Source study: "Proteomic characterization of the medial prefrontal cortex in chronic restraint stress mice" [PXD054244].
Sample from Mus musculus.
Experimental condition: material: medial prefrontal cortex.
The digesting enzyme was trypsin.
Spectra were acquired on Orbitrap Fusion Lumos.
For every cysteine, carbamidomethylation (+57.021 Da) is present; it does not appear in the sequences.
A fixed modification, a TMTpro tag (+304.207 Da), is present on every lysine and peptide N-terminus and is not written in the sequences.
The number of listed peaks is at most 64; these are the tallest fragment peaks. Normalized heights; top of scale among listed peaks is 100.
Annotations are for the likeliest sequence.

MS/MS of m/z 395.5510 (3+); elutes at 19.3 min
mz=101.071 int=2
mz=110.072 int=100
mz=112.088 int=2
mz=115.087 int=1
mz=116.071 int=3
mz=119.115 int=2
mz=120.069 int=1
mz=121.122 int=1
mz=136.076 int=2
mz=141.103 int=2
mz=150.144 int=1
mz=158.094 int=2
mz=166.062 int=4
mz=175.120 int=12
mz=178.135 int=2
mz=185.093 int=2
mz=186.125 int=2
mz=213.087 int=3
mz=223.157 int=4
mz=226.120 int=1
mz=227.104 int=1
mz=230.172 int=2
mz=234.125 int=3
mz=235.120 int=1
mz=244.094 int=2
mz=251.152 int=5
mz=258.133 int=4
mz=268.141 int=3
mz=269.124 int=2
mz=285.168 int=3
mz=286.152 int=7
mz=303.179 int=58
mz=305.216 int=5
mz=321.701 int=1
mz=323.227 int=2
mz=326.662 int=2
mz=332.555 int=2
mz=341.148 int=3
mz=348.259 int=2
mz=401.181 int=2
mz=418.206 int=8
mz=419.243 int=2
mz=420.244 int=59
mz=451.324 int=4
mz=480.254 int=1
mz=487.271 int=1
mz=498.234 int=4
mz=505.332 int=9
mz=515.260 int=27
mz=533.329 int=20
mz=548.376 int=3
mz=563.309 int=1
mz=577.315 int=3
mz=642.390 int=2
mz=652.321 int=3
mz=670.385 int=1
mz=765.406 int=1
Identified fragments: 175.120 [y1], 303.179 [y2], 418.206 [y3], 515.260 [y4], 258.133 [y4(2+)], 652.321 [y5], 326.662 [y5(2+)], 765.406 [y6], 420.244 [b1], 533.329 [b2], 670.385 [b3], 158.094 [y1-17], 285.168 [y2-18], 286.152 [y2-17], 401.181 [y3-17], 498.234 [y4-17], 505.332 [a2], 642.390 [a3], 185.093 [internal-PD-28], 213.087 [internal-PD], 223.157 [internal-LH-28], 235.120 [internal-HP], 244.094 [internal-DQ], 251.152 [internal-LH], 341.148 [internal-PDQ], 101.071 [imm(Q)], 110.072 [imm(H)], 112.088 [imm(R-17)], 305.216 [tag ion]
Best candidate: DLHPDQR
Estimated probability: 99%
Close rivals: none in contention
Explained intensity: 86% | Bond coverage: 6 of 6 | Protein match: Ectopic P granules protein 5 homolog (Epg5, Q80TA9) | Protein positions: 2055-2061 | Residues whose order the peaks leave open: none